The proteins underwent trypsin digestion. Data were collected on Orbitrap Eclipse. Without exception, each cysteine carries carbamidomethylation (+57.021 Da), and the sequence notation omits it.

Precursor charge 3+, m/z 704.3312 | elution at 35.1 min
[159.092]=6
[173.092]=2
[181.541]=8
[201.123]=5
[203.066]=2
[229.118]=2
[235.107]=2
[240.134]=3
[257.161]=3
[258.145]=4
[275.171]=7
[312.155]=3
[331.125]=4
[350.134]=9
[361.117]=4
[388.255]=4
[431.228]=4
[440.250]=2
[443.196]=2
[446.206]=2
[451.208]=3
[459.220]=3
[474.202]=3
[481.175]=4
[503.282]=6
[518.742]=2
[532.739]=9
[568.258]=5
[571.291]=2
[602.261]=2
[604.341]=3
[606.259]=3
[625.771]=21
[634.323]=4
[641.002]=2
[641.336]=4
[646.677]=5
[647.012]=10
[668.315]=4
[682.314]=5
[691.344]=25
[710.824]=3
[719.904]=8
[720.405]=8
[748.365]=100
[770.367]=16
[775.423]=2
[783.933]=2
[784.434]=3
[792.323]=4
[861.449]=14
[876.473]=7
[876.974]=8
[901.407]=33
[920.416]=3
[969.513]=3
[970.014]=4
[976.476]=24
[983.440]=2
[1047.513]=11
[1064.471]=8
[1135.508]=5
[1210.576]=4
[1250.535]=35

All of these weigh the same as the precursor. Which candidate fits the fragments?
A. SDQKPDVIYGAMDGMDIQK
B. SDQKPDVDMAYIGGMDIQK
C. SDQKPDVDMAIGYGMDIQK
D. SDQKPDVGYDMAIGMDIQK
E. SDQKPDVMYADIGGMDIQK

Candidate E.

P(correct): 99%
Assignments:
201.123 → internal DI-CO
203.066 → b2
229.118 → internal DI
235.107 → internal YA
257.161 → y2-H2O
258.145 → y2-NH3
275.171 → y2
312.155 → internal PDV
331.125 → b3
350.134 → internal YAD
361.117 → internal GGMD
388.255 → y3
431.228 → y8²⁺
440.250 → internal KPDV
443.196 → internal PDVM
451.208 → b8²⁺
459.220 → b4
481.175 → internal MYAD
503.282 → y4
532.739 → b9²⁺
568.258 → b10²⁺
606.259 → internal PDVMY
625.771 → b11²⁺
634.323 → y5
682.314 → b12²⁺
691.344 → y6
710.824 → b13²⁺
748.365 → y7
770.367 → b7
861.449 → y8
901.407 → b8
976.476 → y9
1047.513 → y10
1064.471 → b9
1135.508 → b10
1210.576 → y11
1250.535 → b11